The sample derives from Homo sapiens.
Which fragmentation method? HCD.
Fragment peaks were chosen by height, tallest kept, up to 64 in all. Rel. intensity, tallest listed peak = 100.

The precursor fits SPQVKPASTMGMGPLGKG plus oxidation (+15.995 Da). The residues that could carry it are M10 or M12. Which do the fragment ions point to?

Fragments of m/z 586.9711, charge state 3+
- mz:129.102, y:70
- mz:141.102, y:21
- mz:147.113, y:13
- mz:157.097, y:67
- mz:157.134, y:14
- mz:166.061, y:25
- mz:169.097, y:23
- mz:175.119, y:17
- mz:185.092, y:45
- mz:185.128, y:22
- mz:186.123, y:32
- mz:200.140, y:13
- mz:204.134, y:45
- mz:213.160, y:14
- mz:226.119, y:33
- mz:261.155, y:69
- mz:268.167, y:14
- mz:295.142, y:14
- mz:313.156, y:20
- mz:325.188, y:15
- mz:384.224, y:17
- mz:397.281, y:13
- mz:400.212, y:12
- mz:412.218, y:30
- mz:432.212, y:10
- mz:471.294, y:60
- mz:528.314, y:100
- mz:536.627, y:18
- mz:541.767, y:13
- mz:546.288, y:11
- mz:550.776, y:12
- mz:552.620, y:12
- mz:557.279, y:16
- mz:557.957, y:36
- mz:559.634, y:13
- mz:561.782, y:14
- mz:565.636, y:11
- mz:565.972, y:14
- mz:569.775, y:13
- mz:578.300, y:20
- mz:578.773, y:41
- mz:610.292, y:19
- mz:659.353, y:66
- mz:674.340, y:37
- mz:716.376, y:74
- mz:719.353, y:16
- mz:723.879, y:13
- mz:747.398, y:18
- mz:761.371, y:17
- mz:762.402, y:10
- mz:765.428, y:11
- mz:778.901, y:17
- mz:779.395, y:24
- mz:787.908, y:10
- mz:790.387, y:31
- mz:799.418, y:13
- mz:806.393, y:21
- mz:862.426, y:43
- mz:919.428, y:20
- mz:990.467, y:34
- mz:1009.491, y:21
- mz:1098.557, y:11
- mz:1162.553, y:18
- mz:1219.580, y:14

When tested against b11(2+) at 550.776, y7 at 659.353 and y8 at 716.376, the placement at M10 holds and the placement at M12 does not. The modification lies on M10, hence SPQVKPASTM[+15.9949]GMGPLGKG.

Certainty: high, 99%
Labelled peaks: {"PA-CO internal": 141.102, "a2": 157.097, "PA internal": 169.097, "b2": 185.092, "y2-H2O": 186.123, "y2": 204.134, "PQ internal": 226.119, "y3": 261.155, "GPL internal": 268.167, "b3-H2O": 295.142, "b3": 313.156, "PQV internal": 325.188, "a4": 384.224, "y9-CH4SO(2+)": 400.212, "b4": 412.218, "y9(2+)": 432.212, "y5": 471.294, "y6": 528.314, "b11-H2O(2+)": 541.767, "b11(2+)": 550.776, "y17(3+)": 557.957, "precursor-CH4SO(3+)": 565.636, "precursor-CH4SO(3+) 13C": 565.972, "y13(2+)": 610.292, "y7": 659.353, "y14(2+)": 674.340, "y8": 716.376, "y15(2+)": 723.879, "y16-H2O(2+)": 778.901, "y16-NH3(2+)": 779.395, "y16(2+)": 787.908, "y9-CH4SO": 799.418, "y13": 1219.580}